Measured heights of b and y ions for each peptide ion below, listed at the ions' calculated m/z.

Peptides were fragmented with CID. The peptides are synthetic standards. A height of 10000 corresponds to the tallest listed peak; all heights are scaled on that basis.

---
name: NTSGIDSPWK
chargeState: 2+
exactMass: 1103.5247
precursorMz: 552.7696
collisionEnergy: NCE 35
peaks:
  - [889.441, 10000, "y8"]
  - [802.409, 4573, "y7"]
  - [216.098, 3721, "b2"]
  - [632.304, 3137, "y5"]
  - [517.277, 2174, "y4"]
  - [495.748, 1298, "y9(2+)"]
  - [473.235, 1082, "b5"]
  - [745.388, 1034, "y6"]
  - [588.262, 955, "b6"]
  - [430.245, 881, "y3"]
  - [445.224, 665, "y8(2+)"]
  - [958.427, 394, "b9"]
  - [303.130, 387, "b3"]
  - [675.294, 334, "b7"]
  - [360.151, 253, "b4"]
  - [333.192, 178, "y2"]
  - [373.198, 122, "y6(2+)"]
  - [772.347, 120, "b8"]
  - [990.489, 92, "y9"]
  - [401.708, 42, "y7(2+)"]

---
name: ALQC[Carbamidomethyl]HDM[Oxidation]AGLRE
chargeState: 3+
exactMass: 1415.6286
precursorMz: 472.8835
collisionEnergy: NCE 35
peaks:
  - [616.761, 10000, "y10(2+)"]
  - [552.732, 3855, "y9(2+)"]
  - [185.128, 901, "b2"]
  - [545.304, 489, "y5"]
  - [436.673, 401, "b7(2+)"]
  - [673.303, 391, "y11(2+)"]
  - [313.187, 285, "b3"]
  - [692.340, 176, "y6"]
  - [404.187, 174, "y7(2+)"]
  - [417.246, 163, "y3"]
  - [610.277, 160, "b5"]
  - [635.295, 132, "b11(2+)"]
  - [346.673, 111, "y6(2+)"]
  - [807.367, 87, "y7"]
  - [363.155, 75, "b6(2+)"]
  - [304.162, 64, "y2"]
  - [725.304, 46, "b6"]
  - [500.702, 45, "b9(2+)"]
  - [944.425, 43, "y8"]
  - [273.156, 33, "y5(2+)"]
  - [557.244, 20, "b10(2+)"]
  - [148.060, 18, "y1"]
  - [872.339, 15, "b7"]
  - [474.267, 14, "y4"]
  - [305.642, 11, "b5(2+)"]
  - [209.126, 2, "y3(2+)"]
  - [473.218, 2, "b4"]

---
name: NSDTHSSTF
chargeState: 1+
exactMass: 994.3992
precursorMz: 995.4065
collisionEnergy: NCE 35
peaks:
  - [830.328, 10000, "b8"]
  - [794.332, 7227, "y7"]
  - [642.248, 6890, "b6"]
  - [555.216, 5703, "b5"]
  - [679.305, 5449, "y6"]
  - [729.280, 5054, "b7"]
  - [578.257, 3589, "y5"]
  - [881.364, 1013, "y8"]
  - [418.157, 674, "b4"]
  - [441.198, 483, "y4"]
  - [354.166, 63, "y3"]

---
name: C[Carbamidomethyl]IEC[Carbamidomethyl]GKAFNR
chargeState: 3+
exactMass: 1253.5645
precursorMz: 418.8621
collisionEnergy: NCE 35
peaks:
  - [491.232, 10000, "y8(2+)"]
  - [426.711, 1787, "y7(2+)"]
  - [410.178, 1760, "b7(2+)"]
  - [547.774, 1614, "y9(2+)"]
  - [507.267, 1343, "y4"]
  - [175.119, 1022, "y1"]
  - [274.122, 928, "b2"]
  - [436.230, 792, "y3"]
  - [346.696, 770, "y6(2+)"]
  - [403.165, 632, "b3"]
  - [563.195, 506, "b4"]
  - [289.162, 259, "y2"]
  - [254.137, 248, "y4(2+)"]
  - [483.712, 230, "b8(2+)"]
  - [540.734, 163, "b9(2+)"]
  - [318.185, 161, "y5(2+)"]
  - [692.384, 134, "y6"]
  - [620.217, 134, "b5"]
  - [145.085, 98, "y2(2+)"]
  - [635.362, 88, "y5"]
  - [748.312, 64, "b6"]
  - [981.457, 5, "y8"]
  - [852.414, 3, "y7"]

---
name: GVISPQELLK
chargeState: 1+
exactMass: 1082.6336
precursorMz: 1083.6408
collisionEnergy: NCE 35
peaks:
  - [727.435, 10000, "y6"]
  - [824.451, 5879, "b8"]
  - [814.467, 5781, "y7"]
  - [937.535, 4338, "b9"]
  - [927.551, 2893, "y8"]
  - [711.367, 2537, "b7"]
  - [502.324, 1003, "y4"]
  - [373.281, 543, "y3"]
  - [582.325, 235, "b6"]
  - [630.382, 223, "y5"]
  - [454.266, 174, "b5"]
  - [357.213, 120, "b4"]
  - [1026.619, 71, "y9"]

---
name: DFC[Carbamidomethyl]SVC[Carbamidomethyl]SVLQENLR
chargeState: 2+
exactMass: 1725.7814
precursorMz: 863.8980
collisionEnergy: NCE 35
peaks:
  - [1118.562, 10000, "y9"]
  - [772.431, 9365, "y6"]
  - [659.347, 6724, "y5"]
  - [531.289, 4956, "y4"]
  - [958.532, 3923, "y8"]
  - [1068.449, 3425, "b9"]
  - [732.850, 3201, "y12(2+)"]
  - [955.365, 2637, "b8"]
  - [402.246, 2374, "y3"]
  - [1196.507, 2157, "b10"]
  - [1325.550, 1798, "b11"]
  - [1304.663, 1699, "y11"]
  - [769.264, 1384, "b6"]
  - [609.234, 1307, "b5"]
  - [609.319, 1307, "y10(2+)"]
  - [871.500, 1270, "y7"]
  - [1552.677, 1080, "b13"]
  - [1217.631, 1056, "y10"]
  - [423.133, 1028, "b3"]
  - [1439.593, 776, "b12"]
  - [288.203, 630, "y2"]
  - [806.385, 540, "y13(2+)"]
  - [510.165, 310, "b4"]
  - [263.103, 234, "b2"]
  - [856.296, 139, "b7"]
  - [1464.693, 117, "y12"]
  - [652.835, 70, "y11(2+)"]
  - [436.253, 40, "y7(2+)"]

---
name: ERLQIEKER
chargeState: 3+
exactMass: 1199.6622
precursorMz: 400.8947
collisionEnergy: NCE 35
peaks:
  - [432.257, 10000, "y3"]
  - [527.294, 8872, "b4"]
  - [561.299, 8716, "y4"]
  - [304.162, 3772, "y2"]
  - [640.378, 3345, "b5"]
  - [175.119, 2272, "y1"]
  - [337.695, 2094, "y5(2+)"]
  - [513.783, 1923, "b8(2+)"]
  - [674.383, 1879, "y5"]
  - [769.420, 1572, "b6"]
  - [286.151, 1299, "b2"]
  - [216.632, 1247, "y3(2+)"]
  - [458.267, 1233, "y7(2+)"]
  - [264.150, 1187, "b4(2+)"]
  - [281.153, 597, "y4(2+)"]
  - [320.692, 508, "b5(2+)"]
  - [536.317, 398, "y8(2+)"]
  - [385.214, 327, "b6(2+)"]
  - [449.261, 213, "b7(2+)"]
  - [897.515, 51, "b7"]
  - [802.442, 40, "y6"]
  - [143.579, 25, "b2(2+)"]
  - [200.121, 20, "b3(2+)"]
  - [915.526, 6, "y7"]

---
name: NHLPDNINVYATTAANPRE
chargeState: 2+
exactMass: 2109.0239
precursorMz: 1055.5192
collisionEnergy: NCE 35
peaks:
  - [1745.845, 10000, "y16"]
  - [929.968, 5679, "y17(2+)"]
  - [930.464, 5679, "y9"]
  - [1093.527, 3108, "y10"]
  - [365.193, 2961, "b3"]
  - [1306.639, 2306, "y12"]
  - [1533.766, 1517, "y14"]
  - [859.427, 1473, "y8"]
  - [1017.511, 1333, "b9"]
  - [981.993, 1132, "b18(2+)"]
  - [873.426, 1026, "y16(2+)"]
  - [401.214, 1018, "y3"]
  - [758.379, 1016, "y7"]
  - [657.331, 1009, "y6"]
  - [1858.929, 1000, "y17"]
  - [515.257, 894, "y4"]
  - [804.400, 872, "b7"]
  - [1709.824, 803, "b16"]
  - [586.294, 760, "y5"]
  - [1180.575, 751, "b10"]
  - [1251.612, 732, "b11"]
  - [1192.596, 714, "y11"]
  - [1419.723, 651, "y13"]
  - [1595.781, 594, "b15"]
  - [998.498, 518, "y18(2+)"]
  - [918.443, 484, "b8"]
  - [1352.659, 336, "b12"]
  - [577.273, 308, "b5"]
  - [1524.744, 303, "b14"]
  - [1453.707, 247, "b13"]
  - [1648.792, 179, "y15"]
  - [691.316, 142, "b6"]
  - [903.942, 127, "b17(2+)"]
  - [767.386, 79, "y14(2+)"]
  - [855.416, 77, "b16(2+)"]
  - [710.365, 51, "y13(2+)"]
  - [798.394, 48, "b15(2+)"]
  - [509.259, 37, "b9(2+)"]
  - [462.246, 31, "b4"]
  - [762.876, 26, "b14(2+)"]
  - [626.309, 25, "b11(2+)"]
  - [1806.877, 19, "b17"]
  - [727.357, 15, "b13(2+)"]
  - [547.267, 7, "y10(2+)"]

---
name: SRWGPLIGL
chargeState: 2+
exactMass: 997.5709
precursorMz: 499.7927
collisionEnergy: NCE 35
peaks:
  - [810.462, 10000, "b7"]
  - [405.735, 4463, "b7(2+)"]
  - [434.245, 4309, "b8(2+)"]
  - [189.123, 4304, "y2"]
  - [697.378, 3367, "b6"]
  - [302.207, 1783, "y3"]
  - [755.445, 1241, "y7"]
  - [867.484, 1168, "b8"]
  - [512.344, 857, "y5"]
  - [487.241, 839, "b4"]
  - [244.124, 629, "b4(2+)"]
  - [244.140, 629, "b2"]
  - [430.220, 343, "b3"]
  - [569.366, 304, "y6"]
  - [456.277, 198, "y8(2+)"]
  - [415.292, 149, "y4"]
  - [349.193, 74, "b6(2+)"]
  - [584.294, 72, "b5"]
  - [292.651, 23, "b5(2+)"]
  - [911.546, 4, "y8"]